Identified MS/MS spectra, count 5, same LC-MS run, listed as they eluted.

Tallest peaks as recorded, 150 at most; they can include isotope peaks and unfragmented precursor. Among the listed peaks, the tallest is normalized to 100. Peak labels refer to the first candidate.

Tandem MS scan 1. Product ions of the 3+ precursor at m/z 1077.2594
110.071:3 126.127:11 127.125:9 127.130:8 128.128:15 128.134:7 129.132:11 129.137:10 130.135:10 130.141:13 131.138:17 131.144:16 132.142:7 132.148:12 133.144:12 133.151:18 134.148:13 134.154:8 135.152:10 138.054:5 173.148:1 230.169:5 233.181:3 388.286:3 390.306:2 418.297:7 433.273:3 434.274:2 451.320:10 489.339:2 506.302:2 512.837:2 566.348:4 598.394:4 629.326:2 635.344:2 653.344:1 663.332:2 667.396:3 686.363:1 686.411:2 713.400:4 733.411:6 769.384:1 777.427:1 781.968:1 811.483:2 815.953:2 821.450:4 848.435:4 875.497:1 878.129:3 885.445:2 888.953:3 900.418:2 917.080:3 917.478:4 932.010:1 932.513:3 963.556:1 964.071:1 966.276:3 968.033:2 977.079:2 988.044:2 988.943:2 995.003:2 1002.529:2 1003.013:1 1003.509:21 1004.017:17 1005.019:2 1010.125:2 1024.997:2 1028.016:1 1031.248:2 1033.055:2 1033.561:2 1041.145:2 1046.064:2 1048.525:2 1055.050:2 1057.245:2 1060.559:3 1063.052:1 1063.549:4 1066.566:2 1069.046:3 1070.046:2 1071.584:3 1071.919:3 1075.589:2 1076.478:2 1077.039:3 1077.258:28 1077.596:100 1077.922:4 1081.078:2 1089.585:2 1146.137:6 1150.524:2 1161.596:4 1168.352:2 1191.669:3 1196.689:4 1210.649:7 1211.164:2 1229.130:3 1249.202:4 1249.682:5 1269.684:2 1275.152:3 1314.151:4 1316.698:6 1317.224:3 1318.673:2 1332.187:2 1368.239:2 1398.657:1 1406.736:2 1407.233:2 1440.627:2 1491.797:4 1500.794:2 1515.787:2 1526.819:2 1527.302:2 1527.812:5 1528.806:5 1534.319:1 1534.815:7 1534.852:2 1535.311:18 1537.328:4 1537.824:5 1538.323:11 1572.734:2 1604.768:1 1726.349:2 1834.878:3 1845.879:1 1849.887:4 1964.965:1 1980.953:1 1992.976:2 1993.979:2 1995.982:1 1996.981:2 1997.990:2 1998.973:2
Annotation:
451.320 y1
598.394 y2
1191.669 y16^2
1249.202 y17^2
1406.736 y20^2
418.297 b1
489.339 b2
733.411 b4
848.435 b5
1089.585 b15^2
1146.137 b16^2
1210.649 b17^2
1316.698 b19^2
988.044 b13-H2O^2
1081.078 b15-NH3^2
390.306 a1
1071.584 parent-NH3^3
1077.258 parent^3
126.127 tag reporter
127.125 tag reporter
127.130 tag reporter
128.128 tag reporter
128.134 tag reporter
129.132 tag reporter
129.137 tag reporter
130.135 tag reporter
130.141 tag reporter
131.138 tag reporter
131.144 tag reporter
132.142 tag reporter
132.148 tag reporter
133.144 tag reporter
133.151 tag reporter
134.148 tag reporter
134.154 tag reporter
135.152 tag reporter
1071.919 parent-NH3^3 13C
1077.596 parent^3 13C
1077.922 parent^3 13C2
1407.233 y20^2 13C
Leading candidate: (+304.21)-IAEDDGK(+304.21)PRPAFSNALEPDFK(+304.21)
Certainty: good, 90%
Other candidates: -
Bond coverage: 9 of 20
Measured neutral mass: 3228.756 Da
Order taken from the database: E3-D4, G6-A15, P18-D19

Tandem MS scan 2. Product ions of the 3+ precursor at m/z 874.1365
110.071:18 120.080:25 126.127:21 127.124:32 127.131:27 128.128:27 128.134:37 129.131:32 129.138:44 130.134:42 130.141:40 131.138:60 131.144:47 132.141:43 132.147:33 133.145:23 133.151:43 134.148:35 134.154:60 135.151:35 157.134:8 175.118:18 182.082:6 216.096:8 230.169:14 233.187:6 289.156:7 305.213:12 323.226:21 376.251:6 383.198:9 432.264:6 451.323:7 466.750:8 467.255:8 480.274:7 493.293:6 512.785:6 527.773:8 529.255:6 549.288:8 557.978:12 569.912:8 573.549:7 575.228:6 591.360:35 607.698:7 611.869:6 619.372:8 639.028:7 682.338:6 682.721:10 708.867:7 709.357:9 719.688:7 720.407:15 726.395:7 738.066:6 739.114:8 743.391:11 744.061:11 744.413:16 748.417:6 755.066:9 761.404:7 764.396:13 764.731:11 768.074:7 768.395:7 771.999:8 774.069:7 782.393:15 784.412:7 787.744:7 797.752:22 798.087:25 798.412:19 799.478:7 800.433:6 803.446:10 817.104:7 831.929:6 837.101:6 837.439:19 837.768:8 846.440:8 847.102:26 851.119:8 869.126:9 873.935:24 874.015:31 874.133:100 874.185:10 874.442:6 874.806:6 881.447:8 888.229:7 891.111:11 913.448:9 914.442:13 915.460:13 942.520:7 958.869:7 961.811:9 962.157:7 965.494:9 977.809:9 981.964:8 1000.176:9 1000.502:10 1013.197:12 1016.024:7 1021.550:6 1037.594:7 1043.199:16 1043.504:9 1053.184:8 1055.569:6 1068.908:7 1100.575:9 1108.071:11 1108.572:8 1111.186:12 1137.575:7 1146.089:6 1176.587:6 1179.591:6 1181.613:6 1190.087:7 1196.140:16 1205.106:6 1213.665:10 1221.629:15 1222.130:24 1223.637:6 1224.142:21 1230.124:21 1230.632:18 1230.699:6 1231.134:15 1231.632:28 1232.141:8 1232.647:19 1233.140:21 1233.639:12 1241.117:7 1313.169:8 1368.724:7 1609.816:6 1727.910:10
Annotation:
175.118 y1
591.360 y5
803.446 y7
480.274 y8^2
1230.699 y11
744.413 y14^2
1108.071 y22^2
493.293 b2
748.417 b5
1100.575 b20^2
1223.637 b22^2
942.520 y8-NH3
1213.665 y11-NH3
800.433 y15-NH3^2
1727.910 y17-NH3
874.133 parent^3
120.080 F immonium
305.213 intact tag
126.127 tag reporter
127.124 tag reporter
127.131 tag reporter
128.128 tag reporter
128.134 tag reporter
129.131 tag reporter
129.138 tag reporter
130.134 tag reporter
130.141 tag reporter
131.138 tag reporter
131.144 tag reporter
132.141 tag reporter
132.147 tag reporter
133.145 tag reporter
133.151 tag reporter
134.148 tag reporter
134.154 tag reporter
135.151 tag reporter
1108.572 y22^2 13C
Leading candidate: (+304.21)-TSSPAQGAEASVSALRPDLGFVR
Certainty: good, 90%
Other candidates: -
Bond coverage: 10 of 22
Measured neutral mass: 2619.388 Da
Order taken from the database: S3-A5, Q6-E9, A10-V12, S13-L15, P17-D18, L19-G20, F21-V22

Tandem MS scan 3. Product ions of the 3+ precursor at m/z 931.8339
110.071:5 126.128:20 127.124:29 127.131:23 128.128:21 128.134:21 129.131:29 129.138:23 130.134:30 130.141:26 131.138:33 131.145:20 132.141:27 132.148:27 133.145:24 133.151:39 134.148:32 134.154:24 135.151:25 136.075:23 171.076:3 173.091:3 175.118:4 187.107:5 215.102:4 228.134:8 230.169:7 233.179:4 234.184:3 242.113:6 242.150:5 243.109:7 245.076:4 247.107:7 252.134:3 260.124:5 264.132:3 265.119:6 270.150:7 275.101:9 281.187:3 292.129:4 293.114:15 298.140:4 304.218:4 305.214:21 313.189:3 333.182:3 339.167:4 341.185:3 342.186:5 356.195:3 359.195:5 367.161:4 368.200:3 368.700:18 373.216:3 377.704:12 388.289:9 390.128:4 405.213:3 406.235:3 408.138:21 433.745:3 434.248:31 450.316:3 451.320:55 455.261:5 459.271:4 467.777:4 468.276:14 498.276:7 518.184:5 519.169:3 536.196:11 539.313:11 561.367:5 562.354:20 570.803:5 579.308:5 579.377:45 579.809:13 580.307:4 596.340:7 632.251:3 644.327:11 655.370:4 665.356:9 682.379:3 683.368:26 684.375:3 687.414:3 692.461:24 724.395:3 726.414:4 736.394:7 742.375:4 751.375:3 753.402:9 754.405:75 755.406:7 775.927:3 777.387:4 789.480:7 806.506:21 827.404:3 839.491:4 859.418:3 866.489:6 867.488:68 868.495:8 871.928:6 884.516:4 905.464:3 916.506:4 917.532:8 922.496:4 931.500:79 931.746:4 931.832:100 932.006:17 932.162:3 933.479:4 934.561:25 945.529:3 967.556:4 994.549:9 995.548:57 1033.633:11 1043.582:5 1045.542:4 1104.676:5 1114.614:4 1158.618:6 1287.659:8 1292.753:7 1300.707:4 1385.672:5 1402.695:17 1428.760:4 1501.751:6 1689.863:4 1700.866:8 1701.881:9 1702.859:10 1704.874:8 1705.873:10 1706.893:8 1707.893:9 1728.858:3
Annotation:
451.320 y1
579.377 y2
692.461 y3
806.506 y4
934.561 y5
1033.633 y6
1104.676 y7
1292.753 y9
468.276 b1
539.313 b2
596.340 b3
683.368 b4
754.405 b5
867.488 b6
995.548 b7
1158.618 b8
1287.659 b9
1402.695 b10
1501.751 b11
561.367 y2-H2O
562.354 y2-NH3
789.480 y4-NH3
917.532 y5-NH3
459.271 y5-NH3^2
687.414 y10-H2O^2
665.356 b4-H2O
736.394 b5-H2O
1385.672 b10-NH3
655.370 a4
726.414 a5
839.491 a6
967.556 a7
931.832 parent^3
173.091 internal-TA
187.107 internal-VS
215.102 internal-DV
228.134 internal-VQ
242.113 internal-STA-H2O
242.150 internal-LQ
243.109 internal-QN
245.076 internal-ED
260.124 internal-STA
264.132 internal-QY-CO
265.119 internal-YE-CO
275.101 internal-YE-H2O
292.129 internal-QY
293.114 internal-YE
313.189 internal-ALQ
356.195 internal-QNL
359.195 internal-VSTA
390.128 internal-YED-H2O
405.213 internal-LQY
408.138 internal-YED
455.261 internal-VQNL
536.196 internal-QYED
136.075 Y immonium
305.214 intact tag
126.128 tag reporter
127.124 tag reporter
127.131 tag reporter
128.128 tag reporter
128.134 tag reporter
129.131 tag reporter
129.138 tag reporter
130.134 tag reporter
130.141 tag reporter
131.138 tag reporter
131.145 tag reporter
132.141 tag reporter
132.148 tag reporter
133.145 tag reporter
133.151 tag reporter
134.148 tag reporter
134.154 tag reporter
135.151 tag reporter
684.375 b4 13C
755.406 b5 13C
868.495 b6 13C
932.162 parent^3 13C
Leading candidate: (+304.21)-YAGSALQYEDVSTAVQNLQK(+304.21)
Certainty: firm, 99%
Other candidates: -
Bond coverage: 18 of 19
Measured neutral mass: 2792.480 Da
Order taken from the database: S12-T13

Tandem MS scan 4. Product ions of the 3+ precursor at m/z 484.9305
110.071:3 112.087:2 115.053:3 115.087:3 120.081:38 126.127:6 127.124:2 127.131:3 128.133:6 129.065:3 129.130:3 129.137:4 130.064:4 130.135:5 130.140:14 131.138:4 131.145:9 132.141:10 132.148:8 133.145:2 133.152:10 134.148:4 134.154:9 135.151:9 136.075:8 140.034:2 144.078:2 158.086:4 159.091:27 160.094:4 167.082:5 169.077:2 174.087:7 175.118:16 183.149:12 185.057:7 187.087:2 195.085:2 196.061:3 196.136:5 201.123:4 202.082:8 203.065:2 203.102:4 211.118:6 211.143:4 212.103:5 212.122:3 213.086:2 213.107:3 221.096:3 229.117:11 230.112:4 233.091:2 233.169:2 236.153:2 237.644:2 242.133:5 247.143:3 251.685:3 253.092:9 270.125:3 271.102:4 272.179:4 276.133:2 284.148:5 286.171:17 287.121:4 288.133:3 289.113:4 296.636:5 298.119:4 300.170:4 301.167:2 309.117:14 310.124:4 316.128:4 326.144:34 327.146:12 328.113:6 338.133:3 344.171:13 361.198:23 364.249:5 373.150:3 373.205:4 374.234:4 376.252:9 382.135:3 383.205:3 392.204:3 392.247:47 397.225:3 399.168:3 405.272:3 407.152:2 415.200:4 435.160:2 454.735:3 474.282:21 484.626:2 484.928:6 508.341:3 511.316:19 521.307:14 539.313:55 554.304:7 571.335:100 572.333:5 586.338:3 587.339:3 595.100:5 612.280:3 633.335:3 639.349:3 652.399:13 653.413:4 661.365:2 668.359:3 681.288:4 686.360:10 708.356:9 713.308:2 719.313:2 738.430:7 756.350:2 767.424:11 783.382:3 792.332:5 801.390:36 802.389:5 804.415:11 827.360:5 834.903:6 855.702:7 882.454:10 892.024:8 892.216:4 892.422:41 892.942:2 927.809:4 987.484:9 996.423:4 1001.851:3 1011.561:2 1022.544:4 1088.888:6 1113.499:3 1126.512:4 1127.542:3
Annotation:
175.118 y1
361.198 y2
474.282 y3
237.644 y3^2
571.335 y4
286.171 y4^2
686.360 y5
801.390 y6
392.247 b1
539.313 b2
652.399 b3
767.424 b4
882.454 b5
344.171 y2-NH3
554.304 y4-NH3
783.382 y6-H2O
521.307 b2-H2O
364.249 a1
511.316 a2
484.928 parent^3
183.149 internal-PI-CO
201.123 internal-LD-CO
211.143 internal-PI
213.086 internal-DP
229.117 internal-LD
300.170 internal-IW
328.113 internal-DDP
397.225 internal-PIW
112.087 R-NH3 immonium
120.081 F immonium
159.091 W immonium
126.127 tag reporter
127.124 tag reporter
127.131 tag reporter
128.133 tag reporter
129.130 tag reporter
129.137 tag reporter
130.135 tag reporter
130.140 tag reporter
131.138 tag reporter
131.145 tag reporter
132.141 tag reporter
132.148 tag reporter
133.145 tag reporter
133.152 tag reporter
134.148 tag reporter
134.154 tag reporter
135.151 tag reporter
160.094 W immonium 13C
572.333 y4 13C
802.389 y6 13C
Leading candidate: (+304.21)-SFLDDPIWR
Certainty: firm, 99%
Other candidates: -
Bond coverage: 8 of 8
Measured neutral mass: 1451.770 Da
Order taken from the database: none

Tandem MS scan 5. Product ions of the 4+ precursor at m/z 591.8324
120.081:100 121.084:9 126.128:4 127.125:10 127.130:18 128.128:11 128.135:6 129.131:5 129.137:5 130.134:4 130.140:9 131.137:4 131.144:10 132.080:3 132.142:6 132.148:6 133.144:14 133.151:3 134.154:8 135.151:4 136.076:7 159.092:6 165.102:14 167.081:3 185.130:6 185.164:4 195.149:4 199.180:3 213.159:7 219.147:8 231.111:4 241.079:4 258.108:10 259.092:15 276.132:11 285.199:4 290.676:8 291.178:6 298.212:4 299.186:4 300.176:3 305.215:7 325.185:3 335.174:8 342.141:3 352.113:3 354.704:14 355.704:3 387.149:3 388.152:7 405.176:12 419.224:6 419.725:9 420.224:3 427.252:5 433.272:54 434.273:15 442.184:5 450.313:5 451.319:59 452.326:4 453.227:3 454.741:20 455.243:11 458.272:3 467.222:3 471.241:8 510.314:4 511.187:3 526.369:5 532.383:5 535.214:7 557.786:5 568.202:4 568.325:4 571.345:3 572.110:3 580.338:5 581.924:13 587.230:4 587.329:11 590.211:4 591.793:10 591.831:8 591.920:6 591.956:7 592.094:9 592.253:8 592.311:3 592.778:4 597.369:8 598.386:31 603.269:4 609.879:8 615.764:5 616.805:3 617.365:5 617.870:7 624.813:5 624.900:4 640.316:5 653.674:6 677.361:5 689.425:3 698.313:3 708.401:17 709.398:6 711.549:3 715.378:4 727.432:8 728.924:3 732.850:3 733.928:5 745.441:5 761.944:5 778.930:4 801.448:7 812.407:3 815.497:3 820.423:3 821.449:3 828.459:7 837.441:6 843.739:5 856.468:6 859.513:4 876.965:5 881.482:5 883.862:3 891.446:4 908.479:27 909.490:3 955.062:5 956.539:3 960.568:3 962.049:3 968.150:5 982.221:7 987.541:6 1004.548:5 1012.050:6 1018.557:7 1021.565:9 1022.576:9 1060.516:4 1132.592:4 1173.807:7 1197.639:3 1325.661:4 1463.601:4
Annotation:
451.319 y1
598.386 y2
727.432 y3
856.468 y4
728.924 y9^2
433.272 b1
580.338 b2
708.401 b3
837.441 b4
908.479 b5
1021.565 b6
557.786 y6-NH3^2
820.423 b4-NH3
891.446 b5-NH3
1004.548 b6-NH3
587.329 parent-H2O^4
591.831 parent^4
185.130 internal-AI
185.164 internal-IV-CO
213.159 internal-IV
241.079 internal-EE-H2O
258.108 internal-QE
259.092 internal-EE
276.132 internal-FQ
298.212 internal-AII
387.149 internal-QEE
405.176 internal-FQE
427.252 internal-EAII
120.081 F immonium
305.215 intact tag
126.128 tag reporter
127.125 tag reporter
127.130 tag reporter
128.128 tag reporter
128.135 tag reporter
129.131 tag reporter
129.137 tag reporter
130.134 tag reporter
130.140 tag reporter
131.137 tag reporter
131.144 tag reporter
132.142 tag reporter
132.148 tag reporter
133.144 tag reporter
133.151 tag reporter
134.154 tag reporter
135.151 tag reporter
121.084 F immonium 13C
434.273 b1 13C
452.326 y1 13C
709.398 b3 13C
909.490 b5 13C
1022.576 b6 13C
Leading candidate: (+304.21)-QFQEAIIVFQEEFK(+304.21)
Certainty: firm, 99%
Other candidates: -
Bond coverage: 10 of 13
Measured neutral mass: 2363.300 Da
Order taken from the database: I7-Q10

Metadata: The sample comes from Homo sapiens. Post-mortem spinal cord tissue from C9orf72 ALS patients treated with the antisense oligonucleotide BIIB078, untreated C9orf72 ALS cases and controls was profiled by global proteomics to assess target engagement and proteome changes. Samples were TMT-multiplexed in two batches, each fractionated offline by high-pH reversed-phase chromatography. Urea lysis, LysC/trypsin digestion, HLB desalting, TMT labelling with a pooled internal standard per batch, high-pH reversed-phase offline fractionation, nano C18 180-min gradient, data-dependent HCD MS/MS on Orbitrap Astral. Experimental condition: run type: fraction series; material: spinal cord tissue; extract: high-pH reversed-phase peptide fraction; fraction: 87. Digestion: trypsin. Fragmentation was carried out by HCD, with Orbitrap Astral as the instrument.